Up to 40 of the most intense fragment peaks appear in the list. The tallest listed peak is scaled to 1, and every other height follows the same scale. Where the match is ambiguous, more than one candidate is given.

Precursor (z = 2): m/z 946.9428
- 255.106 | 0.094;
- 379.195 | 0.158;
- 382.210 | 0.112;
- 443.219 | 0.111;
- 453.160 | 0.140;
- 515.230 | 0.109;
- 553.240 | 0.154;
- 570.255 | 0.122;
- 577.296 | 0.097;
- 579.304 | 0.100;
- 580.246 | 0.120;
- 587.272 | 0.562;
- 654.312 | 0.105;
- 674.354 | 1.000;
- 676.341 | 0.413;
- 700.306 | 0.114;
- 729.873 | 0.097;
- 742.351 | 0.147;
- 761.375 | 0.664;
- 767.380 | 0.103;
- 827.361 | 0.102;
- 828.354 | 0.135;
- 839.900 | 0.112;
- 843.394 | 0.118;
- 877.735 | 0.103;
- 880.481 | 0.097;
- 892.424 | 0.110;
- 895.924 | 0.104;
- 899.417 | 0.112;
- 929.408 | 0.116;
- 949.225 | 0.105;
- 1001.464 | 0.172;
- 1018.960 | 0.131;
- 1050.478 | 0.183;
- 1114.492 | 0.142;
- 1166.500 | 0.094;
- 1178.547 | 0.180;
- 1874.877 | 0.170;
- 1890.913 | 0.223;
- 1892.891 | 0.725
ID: SQGSQVQQSAMSPPTTMK (98%)
Elemental formula: C76H129N23O29S2
Theoretical neutral mass: 1891.8768 Da
Precursor mass error: -3.0 ppm
Share of listed intensity explained: 48%
Bonds covered: 9 of 17
Organism: Mus musculus
Neutral mass: 1891.871 Da
Assigned peaks: 255.106 is b3-H2O | 379.195 is y3 | 570.255 is b6-NH3 | 577.296 is y5 | 587.272 is b6 | 674.354 is y6 | 761.375 is y7 | 767.380 is y14++ | 843.394 is b8 | 892.424 is y8 | 1001.464 is b10 | 1050.478 is y10 | 1114.492 is b11-H2O | 1178.547 is y11

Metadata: Origin (species): Mus musculus. The study asks how loss of the transmembrane protein TMEM232 causes immotile, malformed sperm and male infertility in mice. Sperm from caudal epididymides of three Tmem232 knockout and three wild-type adult mice were compared by TMT-labelled quantitative proteomics. Recorded for this sample: material: sperm from caudal epididymis; time: 8 weeks old; multiplexed genotypes: Tmem232 knockout and wild type. Digestion was done with trypsin. For these measurements the instrument was timsTOF Pro. Fragments with a clear isotope pattern were recalculated as singly charged ions.